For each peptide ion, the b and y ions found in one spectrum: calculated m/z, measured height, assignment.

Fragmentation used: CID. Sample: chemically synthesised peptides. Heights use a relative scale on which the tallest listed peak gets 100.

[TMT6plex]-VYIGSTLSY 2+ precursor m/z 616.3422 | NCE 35
- [963.571 100] [b7]
- [269.113 56] [y2]
- [483.245 46] [y4]
- [850.487 26] [b6]
- [749.440 15] [b5]
- [1050.603 13] [b8]
- [605.386 10] [b3]
- [182.081 8] [y1]
- [329.239 8] [b1]
- [492.302 8] [b2]
- [382.197 5] [y3]
- [570.277 5] [y5]
- [627.298 5] [y6]
- [662.407 5] [b4]
- [740.383 5] [y7]
- [903.446 5] [y8]

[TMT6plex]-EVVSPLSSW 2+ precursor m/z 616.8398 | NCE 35
- [589.298 100] [y5]
- [1028.583 94] [b8]
- [644.382 85] [b4]
- [941.551 81] [b7]
- [854.518 74] [b6]
- [557.350 59] [b3]
- [292.129 48] [y2]
- [676.330 45] [y6]
- [205.097 41] [y1]
- [458.281 36] [b2]
- [379.161 22] [y3]
- [359.213 16] [b1]
- [492.245 13] [y4]
- [874.467 12] [y8]
- [775.398 9] [y7]

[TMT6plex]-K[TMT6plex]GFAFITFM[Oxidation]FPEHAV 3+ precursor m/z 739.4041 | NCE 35
- [677.829 100] [y11^2+]
- [832.967 66] [b10^2+]
- [946.015 63] [b12^2+]
- [759.433 61] [b9^2+]
- [685.915 37] [b8^2+]
- [612.381 34] [b7^2+]
- [561.857 24] [b6^2+]
- [552.278 20] [y5]
- [505.315 15] [b5^2+]
- [326.182 12] [y3]
- [699.346 12] [y6]
- [396.263 10] [b3^2+]
- [604.294 10] [y10^2+]
- [431.781 7] [b4^2+]
- [786.881 7] [y13^2+]
- [846.381 7] [y7]
- [993.450 7] [y8]
- [1094.498 7] [y9]
- [497.229 5] [y8^2+]
- [713.347 5] [y12^2+]
- [1122.708 5] [b6]
- [455.225 2] [y4]
- [547.752 2] [y9^2+]
- [587.428 2] [b1]
- [644.450 2] [b2]
- [791.518 2] [b3]
- [881.494 2] [b11^2+]
- [1009.624 2] [b5]

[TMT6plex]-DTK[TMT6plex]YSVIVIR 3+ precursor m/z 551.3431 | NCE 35
- [633.379 100] [b7^2+]
- [682.913 99] [b8^2+]
- [654.416 52] [y9^2+]
- [576.837 48] [b6^2+]
- [739.455 24] [b9^2+]
- [527.303 13] [b5^2+]
- [345.197 11] [b1]
- [175.119 10] [y1]
- [483.787 7] [b4^2+]
- [603.892 7] [y8^2+]
- [402.255 5] [b3^2+]
- [686.456 5] [y6]
- [500.355 4] [y4]
- [849.519 4] [y7]
- [599.424 3] [y5]
- [387.271 2] [y3]
- [288.203 1] [y2]
- [446.245 1] [b2]
- [1152.667 1] [b6]

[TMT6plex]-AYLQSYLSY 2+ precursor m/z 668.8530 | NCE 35
- [1068.593 100] [b7]
- [955.509 62] [b6]
- [269.113 48] [y2]
- [577.355 24] [b3]
- [632.293 19] [y5]
- [705.413 19] [b4]
- [792.445 19] [b5]
- [382.197 14] [y3]
- [464.271 5] [b2]
- [545.261 5] [y4]
- [1155.625 5] [b8]

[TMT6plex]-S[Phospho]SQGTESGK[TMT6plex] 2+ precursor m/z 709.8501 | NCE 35
- [669.281 100] [b4]
- [612.259 53] [b3]
- [520.329 35] [y3]
- [1022.532 30] [y8]
- [649.372 23] [y4]
- [807.441 22] [y6]
- [397.169 14] [b1]
- [433.297 10] [y2]
- [750.419 9] [y5]
- [935.500 9] [y7]
- [899.371 8] [b6]
- [376.276 6] [y1]
- [404.224 4] [y6^2+]
- [986.403 4] [b7]
- [511.769 3] [y8^2+]
- [770.328 3] [b5]
- [1043.424 3] [b8]
- [484.201 2] [b2]

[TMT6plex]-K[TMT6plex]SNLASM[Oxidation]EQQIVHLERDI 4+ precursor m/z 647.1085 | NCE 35
- [796.429 100] [b10^2+]
- [782.416 94] [y6]
- [603.849 75] [b7^2+]
- [625.846 75] [y10^2+]
- [532.273 69] [y4]
- [881.484 62] [y7]
- [486.816 56] [b5^2+]
- [852.971 50] [b11^2+]
- [668.371 44] [b8^2+]
- [391.711 38] [y6^2+]
- [530.332 38] [b6^2+]
- [732.400 38] [b9^2+]
- [902.506 38] [b12^2+]
- [637.991 25] [y16^3+]
- [451.297 19] [b4^2+]
- [509.593 19] [y12^3+]
- [587.428 19] [b1]
- [685.387 19] [b14^3+]
- [728.401 19] [b15^3+]
- [994.568 19] [y8]
- [403.230 12] [y3]
- [417.567 12] [y10^3+]
- [441.246 12] [y7^2+]
- [538.603 12] [y13^3+]
- [561.817 12] [y9^2+]
- [599.977 12] [y15^3+]
- [788.503 12] [b3]
- [394.755 6] [b3^2+]
- [460.581 6] [y11^3+]
- [497.788 6] [y8^2+]
- [780.435 6] [b16^3+]
- [1122.627 6] [y9]

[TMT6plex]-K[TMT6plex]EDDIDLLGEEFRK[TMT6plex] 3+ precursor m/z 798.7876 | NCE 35
- [610.864 100] [y8^2+]
- [724.919 50] [y10^2+]
- [587.821 48] [b6^2+]
- [1174.636 48] [b6]
- [946.525 38] [b4]
- [831.498 29] [b3]
- [644.363 28] [b7^2+]
- [782.433 28] [y11^2+]
- [700.906 19] [b8^2+]
- [376.276 18] [y1]
- [473.766 15] [b4^2+]
- [1010.044 15] [b13^2+]
- [994.552 13] [y6]
- [340.226 12] [y3^2+]
- [416.252 12] [b3^2+]
- [904.467 12] [y13^2+]
- [679.445 10] [y3]
- [1220.720 10] [y8]
- [404.748 9] [y4^2+]
- [716.471 9] [b2]
- [839.946 6] [y12^2+]
- [858.459 6] [b11^2+]
- [1107.636 6] [y7]
- [497.780 5] [y6^2+]
- [668.377 5] [y9^2+]
- [1715.910 5] [b11]
- [1448.831 4] [y10]
- [1563.858 4] [y11]
- [530.308 3] [b5^2+]
- [808.488 3] [y4]
- [937.530 3] [y5]
- [1287.720 3] [b7]
- [1586.868 3] [b10]
- [358.739 2] [b2^2+]
- [469.269 2] [y5^2+]
- [532.377 2] [y2]
- [931.993 2] [b12^2+]
- [1059.609 2] [b5]
- [1335.747 2] [y9]
- [1400.804 2] [b8]

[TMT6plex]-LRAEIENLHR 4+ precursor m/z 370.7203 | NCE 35
- [528.306 100] [b7^2+]
- [312.178 72] [y2]
- [471.285 70] [b6^2+]
- [213.135 29] [y3^2+]
- [406.763 25] [b5^2+]
- [584.848 24] [b8^2+]
- [350.221 21] [b4^2+]
- [175.119 19] [y1]
- [425.262 12] [y3]
- [156.593 9] [y2^2+]
- [270.156 8] [y4^2+]
- [539.305 7] [y4]
- [250.181 3] [b2^2+]
- [391.219 3] [y6^2+]
- [435.921 3] [b9^3+]
- [491.259 2] [y8^2+]
- [304.163 1] [y7^3+]
- [343.254 1] [b1]

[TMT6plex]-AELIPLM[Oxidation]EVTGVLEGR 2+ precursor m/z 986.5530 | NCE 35
- [656.418 100] [b4]
- [1316.688 73] [y12]
- [543.334 67] [b3]
- [430.250 33] [b2]
- [830.473 7] [y8]
- [959.516 7] [y9]
- [1429.772 7] [y13]

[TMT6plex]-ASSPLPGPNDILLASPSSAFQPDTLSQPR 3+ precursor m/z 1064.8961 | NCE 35
- [913.474 100] [y8]
- [685.408 52] [b5]
- [1575.894 35] [b14]
- [1188.601 29] [y10]
- [1530.755 27] [y14]
- [1041.532 23] [y9]
- [1662.926 21] [b15]
- [809.397 19] [y15^2+]
- [765.881 17] [y14^2+]
- [1391.773 15] [b12]
- [1504.857 15] [b13]
- [1278.689 13] [b11]
- [487.262 11] [y4]
- [936.535 11] [b8]
- [1259.638 11] [y11]
- [1346.670 10] [y12]
- [600.346 9] [y5]
- [717.355 9] [y13^2+]
- [844.916 9] [y16^2+]
- [1014.542 9] [y19^2+]
- [1254.640 9] [y24^2+]
- [1617.787 9] [y15]
- [475.271 7] [b3]
- [701.394 7] [y6]
- [816.421 7] [y7]
- [839.482 7] [b7]
- [958.000 7] [y18^2+]
- [1165.605 7] [b10]
- [400.230 6] [y3]
- [594.804 6] [y10^2+]
- [901.458 6] [y17^2+]
- [630.323 5] [y11^2+]
- [673.839 5] [y12^2+]
- [1050.578 5] [b9]
- [1311.182 5] [y25^2+]
- [1433.702 5] [y13]
- [572.324 4] [b4]
- [782.461 4] [b6]
- [1129.077 4] [y21^2+]
- [1177.603 4] [y22^2+]
- [1206.114 4] [y23^2+]
- [1359.708 4] [y26^2+]
- [457.241 3] [y8^2+]
- [1403.224 3] [y27^2+]
- [1446.740 3] [y28^2+]
- [1688.824 3] [y16]
- [1072.055 2] [y20^2+]
- [1801.908 2] [y17]
- [301.207 1] [b1]
- [388.239 1] [b2]
- [521.270 1] [y9^2+]
- [1847.011 1] [b17]

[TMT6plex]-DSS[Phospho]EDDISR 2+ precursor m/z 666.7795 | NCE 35
- [490.262 100] [y4]
- [375.235 96] [y3]
- [345.197 52] [b1]
- [843.297 52] [b5]
- [734.332 51] [y6]
- [958.324 51] [b6]
- [605.289 50] [y5]
- [599.228 40] [b3]
- [988.362 17] [y8]
- [262.151 12] [y2]
- [1071.408 12] [b7]
- [432.229 11] [b2]
- [494.685 9] [y8^2+]
- [728.270 8] [b4]
- [1158.440 8] [b8]
- [245.635 6] [y4^2+]
- [901.330 6] [y7]
- [451.169 4] [y7^2+]
- [303.148 2] [y5^2+]

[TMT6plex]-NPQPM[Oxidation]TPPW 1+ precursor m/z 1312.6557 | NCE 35
- [914.460 100] [b6]
- [969.450 85] [y8]
- [569.324 58] [b3]
- [744.339 50] [y6]
- [813.413 17] [b5]
- [399.203 13] [y3]
- [1108.566 9] [b8]
- [500.250 4] [y4]
- [666.377 3] [b4]
- [1011.513 3] [b7]
- [441.266 2] [b2]